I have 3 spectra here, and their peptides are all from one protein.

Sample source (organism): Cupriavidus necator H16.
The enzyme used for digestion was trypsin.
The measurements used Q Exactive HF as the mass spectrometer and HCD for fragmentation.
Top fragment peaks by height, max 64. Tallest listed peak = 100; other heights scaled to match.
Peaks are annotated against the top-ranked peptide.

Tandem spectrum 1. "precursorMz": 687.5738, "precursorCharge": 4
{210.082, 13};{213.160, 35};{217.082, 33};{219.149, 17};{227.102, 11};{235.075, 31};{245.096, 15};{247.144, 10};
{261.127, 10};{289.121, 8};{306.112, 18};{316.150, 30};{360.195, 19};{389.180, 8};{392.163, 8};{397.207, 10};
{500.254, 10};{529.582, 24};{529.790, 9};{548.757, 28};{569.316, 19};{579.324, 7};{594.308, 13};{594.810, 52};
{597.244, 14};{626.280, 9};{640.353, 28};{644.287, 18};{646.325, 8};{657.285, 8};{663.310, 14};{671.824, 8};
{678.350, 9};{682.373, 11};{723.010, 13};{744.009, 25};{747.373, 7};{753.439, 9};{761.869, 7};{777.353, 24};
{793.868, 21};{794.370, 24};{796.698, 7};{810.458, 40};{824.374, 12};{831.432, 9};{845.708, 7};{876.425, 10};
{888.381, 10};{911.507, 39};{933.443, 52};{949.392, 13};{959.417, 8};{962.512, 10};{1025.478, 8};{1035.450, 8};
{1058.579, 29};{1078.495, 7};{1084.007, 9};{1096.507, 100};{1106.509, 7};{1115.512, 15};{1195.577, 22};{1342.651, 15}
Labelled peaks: y3 +SYK (397.207), y5 +HE (663.310), y6 +N (777.353), y6(2+) (389.180), y7 +V (876.425), y8 +G (933.443), y9 +Y (1096.507), y9(2+) (548.757), y10 +V (1195.577), y11 +F (1342.651), y11(2+) (671.824), y13(2+) +PM(+15.99) (793.868), y13(3+) (529.582), y16(2+) +DDT (959.417), y19(2+) +PSK (1115.512), y19(3+) (744.009), y21(3+) +SA (796.698), y22(3+) +M(+15.99) (845.708), b2 +VI (213.160), b3 +M(+15.99) (360.195), y9-18 (1078.495), y13-64(2+) (761.869), y19-18(2+) (1106.509), b5-18 (500.254), internal DT (217.082), internal FV-28 (219.149), internal M(+15.99)S (235.075), internal PM(+15.99) (245.096), internal FV (247.144), internal IM(+15.99) (261.127), internal M(+15.99)SA (306.112), internal PM(+15.99)F (392.163), internal PSKDDT (644.287), y13(2+) M+1 (794.370)
Ranked matches:
1. VIM(+15.99)SAPSKDDTPM(+15.99)FVYGVNHESYK [99%]

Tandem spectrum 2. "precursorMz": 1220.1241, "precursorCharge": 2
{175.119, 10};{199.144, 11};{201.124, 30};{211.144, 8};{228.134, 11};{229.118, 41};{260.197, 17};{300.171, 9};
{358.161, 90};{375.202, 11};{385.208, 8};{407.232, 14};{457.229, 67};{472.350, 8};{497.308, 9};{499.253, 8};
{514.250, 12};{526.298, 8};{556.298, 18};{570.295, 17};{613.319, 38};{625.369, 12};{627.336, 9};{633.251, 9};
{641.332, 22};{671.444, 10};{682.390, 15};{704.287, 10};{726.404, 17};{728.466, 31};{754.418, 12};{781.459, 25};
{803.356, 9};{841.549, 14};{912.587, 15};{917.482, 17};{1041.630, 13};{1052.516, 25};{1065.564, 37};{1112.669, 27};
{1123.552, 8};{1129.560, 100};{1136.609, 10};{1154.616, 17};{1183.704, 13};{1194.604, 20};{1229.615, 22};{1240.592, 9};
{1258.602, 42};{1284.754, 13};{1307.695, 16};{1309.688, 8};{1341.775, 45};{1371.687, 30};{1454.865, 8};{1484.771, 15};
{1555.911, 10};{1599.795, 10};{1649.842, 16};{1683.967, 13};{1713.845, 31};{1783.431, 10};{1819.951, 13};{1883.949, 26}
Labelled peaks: y2 +LK (260.197), y3 +M(+15.99) (407.232), y4 +Y (570.295), y5 +A (641.332), y6 +L (754.418), y7 +Y (917.482), y9 +PD (1129.560), y10 +E (1258.602), y11 +L (1371.687), y12 +L (1484.771), y13 +D (1599.795), y14 +N (1713.845), y16 +GI (1883.949), b2 +DI (229.118), b3 +E (358.161), b4 +V (457.229), b5 +V (556.298), b6 +G (613.319), b7 +I (726.404), y9-64 (1065.564), y10-64 (1194.604), y10-18 (1240.592), y11-64 (1307.695), y14-64 (1649.842), y16-64 (1819.951), a2 (201.124), internal VV (199.144), internal IN (228.134), internal EVVG (385.208)
Ranked matches:
1. DIEVVGINDLLEPDYLAYM(+15.99)LK [99%]

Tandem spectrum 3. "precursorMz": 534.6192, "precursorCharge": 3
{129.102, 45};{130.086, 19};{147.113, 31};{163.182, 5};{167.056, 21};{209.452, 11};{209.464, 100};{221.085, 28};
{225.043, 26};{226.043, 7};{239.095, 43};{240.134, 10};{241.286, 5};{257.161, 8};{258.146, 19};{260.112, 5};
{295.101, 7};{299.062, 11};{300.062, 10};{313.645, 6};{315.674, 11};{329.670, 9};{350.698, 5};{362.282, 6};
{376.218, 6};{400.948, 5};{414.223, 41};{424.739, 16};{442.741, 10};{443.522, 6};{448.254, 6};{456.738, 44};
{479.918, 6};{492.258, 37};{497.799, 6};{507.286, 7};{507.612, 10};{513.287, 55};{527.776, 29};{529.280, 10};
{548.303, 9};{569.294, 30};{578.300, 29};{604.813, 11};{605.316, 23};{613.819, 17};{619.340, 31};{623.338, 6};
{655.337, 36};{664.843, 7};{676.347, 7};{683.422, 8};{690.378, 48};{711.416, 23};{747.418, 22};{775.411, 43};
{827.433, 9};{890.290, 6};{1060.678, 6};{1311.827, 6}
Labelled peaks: y1 +K (147.113), y3 +TQ (376.218), y5 +TA (548.303), y6 +A (619.340), y7 +A (690.378), y8 +H (827.433), y8(2+) (414.223), b6 (676.347), b7 +V (775.411), b8(2+) +H (456.738), b9(2+) +A (492.258), b10(2+) +A (527.776), b11(2+) +T (578.300), b12(2+) +A (613.819), y1-18 (129.102), y1-17 (130.086), y2-18 (257.161), y2-17 (258.146), b6-18(2+) (329.670), b7-64 (711.416), b11-18(2+) (569.294), b12-18(2+) (604.813), b13-18(2+) (655.337), a7 (747.418), prec-64(3+) (513.287)
Ranked matches:
1. RGLM(+15.99)TTVHAATATQK [99%]

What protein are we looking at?
Glyceraldehyde-3-phosphate dehydrogenase (gapA, Q0K700).

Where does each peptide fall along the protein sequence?
DIEVVGINDLLEPDYLAYMLK (27-47), VIMSAPSKDDTPMFVYGVNHESYK (118-141), RGLMTTVHAATATQK (171-185).

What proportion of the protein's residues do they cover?
60 of 332 residues; coverage 18%.